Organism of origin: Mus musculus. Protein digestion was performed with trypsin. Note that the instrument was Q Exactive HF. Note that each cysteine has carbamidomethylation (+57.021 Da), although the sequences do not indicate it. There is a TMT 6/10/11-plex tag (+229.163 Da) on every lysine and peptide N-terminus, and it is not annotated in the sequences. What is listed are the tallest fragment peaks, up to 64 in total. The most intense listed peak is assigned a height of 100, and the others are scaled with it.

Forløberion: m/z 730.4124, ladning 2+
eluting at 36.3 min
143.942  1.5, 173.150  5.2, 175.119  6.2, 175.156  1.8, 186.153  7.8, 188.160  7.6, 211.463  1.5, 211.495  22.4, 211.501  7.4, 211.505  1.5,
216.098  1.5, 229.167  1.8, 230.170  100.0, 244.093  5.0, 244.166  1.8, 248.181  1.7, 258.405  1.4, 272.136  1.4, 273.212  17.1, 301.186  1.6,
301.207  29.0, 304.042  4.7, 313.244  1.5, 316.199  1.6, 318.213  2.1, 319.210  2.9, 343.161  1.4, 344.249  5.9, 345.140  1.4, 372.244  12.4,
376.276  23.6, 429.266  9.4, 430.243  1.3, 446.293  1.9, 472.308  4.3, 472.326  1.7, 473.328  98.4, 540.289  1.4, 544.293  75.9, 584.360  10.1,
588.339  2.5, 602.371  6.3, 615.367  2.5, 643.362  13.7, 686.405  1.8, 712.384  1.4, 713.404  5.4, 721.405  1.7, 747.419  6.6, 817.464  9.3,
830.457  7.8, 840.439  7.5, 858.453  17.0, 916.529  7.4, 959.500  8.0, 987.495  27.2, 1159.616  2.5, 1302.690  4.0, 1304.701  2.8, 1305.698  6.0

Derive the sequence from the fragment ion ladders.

Charge 2+ and m/z 730.4124 put the neutral mass of the precursor at 1458.810 Da.

The y ions, taken from the C-terminus, build up from water plus a proton (19.018):
y1 376.276: +357.258 = K(+229.16)
y2 473.328: +97.052 = P
y3 602.371: +129.043 = E
y5 817.464: +215.093 = tentatively N + T, or Q + S, order unknown
y6 916.529: +99.065 = V
y? 1159.616: +243.087 = tentatively D + Q, or E + N, or G + W, order unknown
Remaining mass between the last y ion and MH+: 300.20 = A with the terminal +229.16

b ions read from the N-terminal end; the starting point is a proton (1.007):
b1 301.207: +300.200 = A with the terminal +229.16
b2 372.244: +71.037 = A
b3 429.266: +57.022 = G
b4 544.293: +115.027 = D
b5 643.362: +99.069 = V
b7 858.453: +215.091 = tentatively N + T, or Q + S, order unknown
b8 987.495: +129.042 = E
Delta (MH+ - H2O - last b): 454.31 = tentatively K(+229.16) + P, order unknown

Partial sequence: AAGDV{215.091}EPK.

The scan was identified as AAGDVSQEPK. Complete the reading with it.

215.091 Da is SQ, whose residues add up to 215.091.
Total: 1458.808 Da calculated, 1458.810 Da from the precursor.

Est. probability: 0.99
Labelled peaks: 230.170 [intact tag] | 473.328 [y2+] | 544.293 [b4+] | 301.207 [b1+] | 987.495 [b8+] | 376.276 [y1+] | 273.212 [a1+] | 858.453 [b7+] | 643.362 [b5+] | 372.244 [b2+] | 584.360 [y3-H2O+] | 429.266 [b3+] | 817.464 [y5+] | 959.500 [a8+] | 830.457 [a7+] | 840.439 [b7-H2O+] | 916.529 [y6+] | 602.371 [y3+] | 344.249 [a2+] | 713.404 [y4-NH3+] | 244.093 [int AGD] | 1159.616 [y9+] | 615.367 [a5+] | 721.405 [parent-H2O++] | 216.098 [int SQ] | 712.384 [b6-H2O+] | 345.140 [int SQE] | 343.161 [int AGDV]